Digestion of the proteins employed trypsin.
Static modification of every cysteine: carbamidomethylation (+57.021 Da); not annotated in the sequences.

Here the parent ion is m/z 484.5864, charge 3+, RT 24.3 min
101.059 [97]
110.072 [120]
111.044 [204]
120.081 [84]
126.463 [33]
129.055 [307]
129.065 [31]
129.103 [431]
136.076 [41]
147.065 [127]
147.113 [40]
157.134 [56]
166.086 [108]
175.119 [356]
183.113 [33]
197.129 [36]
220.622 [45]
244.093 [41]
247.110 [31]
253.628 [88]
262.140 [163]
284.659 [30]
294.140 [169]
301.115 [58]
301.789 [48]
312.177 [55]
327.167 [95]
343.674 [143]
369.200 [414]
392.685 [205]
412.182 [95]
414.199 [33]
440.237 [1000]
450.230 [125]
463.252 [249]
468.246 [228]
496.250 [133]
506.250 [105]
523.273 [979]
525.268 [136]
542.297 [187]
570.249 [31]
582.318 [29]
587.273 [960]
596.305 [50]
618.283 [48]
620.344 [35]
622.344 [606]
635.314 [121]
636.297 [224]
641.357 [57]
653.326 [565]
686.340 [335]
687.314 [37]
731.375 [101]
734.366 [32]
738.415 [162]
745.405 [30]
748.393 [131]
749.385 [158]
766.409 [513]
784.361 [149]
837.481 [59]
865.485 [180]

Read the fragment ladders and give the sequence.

The 3+ precursor at m/z 484.5864 corresponds to a neutral mass of 1450.737 Da.

y fragments, read from the C-terminus, starting with one water and one proton (19.018):
y1 175.119: +156.101 = R
y2 312.177: +137.058 = H
y3 369.200: +57.023 = G
y4 440.237: +71.037 = A
y5 587.273: +147.036 = M(+15.99)
y6 686.340: +99.067 = V
Whole peptide (MH+) minus the last y ion: 765.40 = unidentified residues

From the N-terminus, the b series, with one proton (1.007) as its origin:
b? 468.246: +467.239 = unidentified residues
b? 596.305: +128.059 = Q
b? 653.326: +57.021 = G
b? 766.409: +113.083 = L/I
b? 865.485: +99.076 = V

From these steps alone: <467.239>QGLVM[+15.9949]AGHR. L is written for L/I.

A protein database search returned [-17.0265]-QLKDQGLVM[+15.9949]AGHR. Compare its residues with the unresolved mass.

467.239: [-17.0265]-QLKD, 467.238 by calculation
The whole peptide comes to 1450.735 Da, against 1450.737 measured.

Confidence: 99%
Annotated peaks: 175.119: y1 +R, 312.177: y2 +H, 369.200: y3 +G, 440.237: y4 +A, 220.622: y4++, 587.273: y5 +M[+15.9949], 294.140: y5++, 686.340: y6 +V, 343.674: y6++, 468.246: b4, 596.305: b5 +Q, 653.326: b6 +G, 327.167: b6++, 766.409: b7 +L, 865.485: b8 +V, 523.273: y5-CH4SO, 570.249: y5-NH3, 262.140: y5-CH4SO++, 622.344: y6-CH4SO, 450.230: b4-H2O, 635.314: b6-H2O, 636.297: b6-NH3, 748.393: b7-H2O, 749.385: b7-NH3, 197.129: a2, 738.415: a7, 837.481: a8, 463.252: precursor-CH4SO+++, 129.065: internal-AG, 244.093: internal-DQ, 247.110: internal-VM[+15.9949], 301.115: internal-DQG, 414.199: internal-DQGL, 110.072: immonium H